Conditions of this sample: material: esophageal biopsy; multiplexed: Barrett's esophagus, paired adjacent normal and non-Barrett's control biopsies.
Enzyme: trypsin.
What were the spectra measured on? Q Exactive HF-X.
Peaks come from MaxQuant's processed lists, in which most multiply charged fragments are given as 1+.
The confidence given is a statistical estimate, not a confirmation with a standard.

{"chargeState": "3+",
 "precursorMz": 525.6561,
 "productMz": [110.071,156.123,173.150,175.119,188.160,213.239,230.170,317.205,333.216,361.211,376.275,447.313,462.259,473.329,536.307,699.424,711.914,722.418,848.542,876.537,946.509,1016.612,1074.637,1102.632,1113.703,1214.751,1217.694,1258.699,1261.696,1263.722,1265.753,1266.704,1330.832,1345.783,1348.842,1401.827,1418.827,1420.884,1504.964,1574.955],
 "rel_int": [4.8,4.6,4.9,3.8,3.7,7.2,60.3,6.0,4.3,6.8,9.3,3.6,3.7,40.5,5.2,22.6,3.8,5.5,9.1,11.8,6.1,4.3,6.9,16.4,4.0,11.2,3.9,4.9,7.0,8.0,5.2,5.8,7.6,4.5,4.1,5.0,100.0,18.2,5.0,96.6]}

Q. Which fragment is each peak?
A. 376.275 = y1 +K[+229.1629], 473.329 = y2 +P, 699.424 = y4 +PE, 1113.703 = y6 +GK[+229.1629], 1214.751 = y7 +T, 361.211 = b1 +[+229.1629]-M, 462.259 = b2 +T, 876.537 = b4 +GK[+229.1629], 1102.632 = b6 +PE, 333.216 = a1, 848.542 = a4, 1074.637 = a6, 1574.955 = precursor, 230.170 = intact tag

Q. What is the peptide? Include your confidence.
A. [+229.1629]-MTGK[+229.1629]PEPK[+229.1629] (0.99)